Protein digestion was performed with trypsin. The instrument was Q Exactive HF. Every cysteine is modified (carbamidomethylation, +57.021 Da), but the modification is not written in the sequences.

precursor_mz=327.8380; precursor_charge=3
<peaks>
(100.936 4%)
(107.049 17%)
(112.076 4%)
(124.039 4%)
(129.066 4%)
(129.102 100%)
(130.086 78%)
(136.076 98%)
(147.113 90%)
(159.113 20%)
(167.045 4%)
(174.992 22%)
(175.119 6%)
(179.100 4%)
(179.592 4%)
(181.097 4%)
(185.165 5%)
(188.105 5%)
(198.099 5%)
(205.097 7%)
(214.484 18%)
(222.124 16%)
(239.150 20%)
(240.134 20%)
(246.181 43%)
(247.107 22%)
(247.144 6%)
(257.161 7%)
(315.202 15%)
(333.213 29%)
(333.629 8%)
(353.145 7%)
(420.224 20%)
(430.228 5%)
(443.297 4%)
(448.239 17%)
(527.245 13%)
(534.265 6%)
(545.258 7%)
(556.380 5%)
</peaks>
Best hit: KQYNDSVK - near certain
Mods: none
Elemental formula: C42H68N12O15
Calculated monoisotopic mass: 980.4927 Da
Precursor mass error: -0.5 ppm
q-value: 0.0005
Order not shown by the fragments: K1-Q2
Peak identities:
129.102,y1-H2O
136.076,immonium Y
147.113,y1
130.086,y1-NH3
246.181,y2
333.213,y3
239.150,b2-H2O
420.224,b3
240.134,b2-NH3
448.239,y4
315.202,y3-H2O
257.161,b2
545.258,y5-NH3
534.265,b4
430.228,y4-H2O